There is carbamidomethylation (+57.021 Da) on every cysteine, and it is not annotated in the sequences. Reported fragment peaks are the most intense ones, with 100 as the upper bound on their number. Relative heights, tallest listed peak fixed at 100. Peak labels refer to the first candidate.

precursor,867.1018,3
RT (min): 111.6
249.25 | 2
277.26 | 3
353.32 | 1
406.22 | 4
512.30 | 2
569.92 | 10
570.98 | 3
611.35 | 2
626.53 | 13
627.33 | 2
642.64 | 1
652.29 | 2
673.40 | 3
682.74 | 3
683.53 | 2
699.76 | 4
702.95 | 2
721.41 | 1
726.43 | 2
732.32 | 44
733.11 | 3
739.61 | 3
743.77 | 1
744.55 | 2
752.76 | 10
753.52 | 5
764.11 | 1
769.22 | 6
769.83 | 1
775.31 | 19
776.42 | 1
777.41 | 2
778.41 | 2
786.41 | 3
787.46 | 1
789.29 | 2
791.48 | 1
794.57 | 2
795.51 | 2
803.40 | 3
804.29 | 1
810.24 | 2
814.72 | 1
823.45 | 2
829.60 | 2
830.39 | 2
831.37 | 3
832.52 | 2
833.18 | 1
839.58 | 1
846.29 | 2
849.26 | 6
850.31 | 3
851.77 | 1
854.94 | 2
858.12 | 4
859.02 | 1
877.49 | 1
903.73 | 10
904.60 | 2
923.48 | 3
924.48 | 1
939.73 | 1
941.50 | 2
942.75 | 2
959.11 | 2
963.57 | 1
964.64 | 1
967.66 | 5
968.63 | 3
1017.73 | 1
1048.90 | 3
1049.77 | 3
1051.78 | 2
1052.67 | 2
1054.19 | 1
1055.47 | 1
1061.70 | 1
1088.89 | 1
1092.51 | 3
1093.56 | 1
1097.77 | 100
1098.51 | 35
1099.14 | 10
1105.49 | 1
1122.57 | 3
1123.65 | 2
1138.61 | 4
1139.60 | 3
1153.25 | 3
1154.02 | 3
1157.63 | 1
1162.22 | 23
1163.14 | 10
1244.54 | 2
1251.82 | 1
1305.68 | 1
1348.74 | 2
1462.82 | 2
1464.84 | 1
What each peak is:
mz,ion
1138.61,y10
569.92,y10++
626.53,y11++ +L
739.61,y13++ +II
803.40,y14++ +Q
903.73,y16++ +AE
967.66,y17++ +Q
1097.77,y19++ +PY
732.32,y19+++
1162.22,y20++ +E
775.31,y20+++
277.26,b2 +LY
406.22,b3 +E
1122.57,b9
941.50,b16++
1153.25,y20-H2O++
777.41,b6-NH3
1123.65,b9 13C
1139.60,y10 13C
Possible peptides:
1. LYEPYQAEQIILPDHANCLGVR (confidence 0.98)
Formula: C116H179N31O35S; Monoisotopic mass: 2598.2901 Da; Precursor error: -2.5 ppm; Matched intensity: 54%; Protein match: Metaxin-2 (CGI_10010832, K1R100); Location: 25-46; Neutral mass: 2598.284 Da

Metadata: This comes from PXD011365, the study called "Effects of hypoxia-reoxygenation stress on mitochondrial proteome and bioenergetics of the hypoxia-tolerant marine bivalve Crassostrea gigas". The sample was prepared from Magallana gigas. The sample: material: gill mitochondria; extract: phosphoprotein-enriched mitochondrial proteins. The digestion used trypsin. The technique used to fragment the peptides was CID. Fragment tolerance: 0.5 m/z.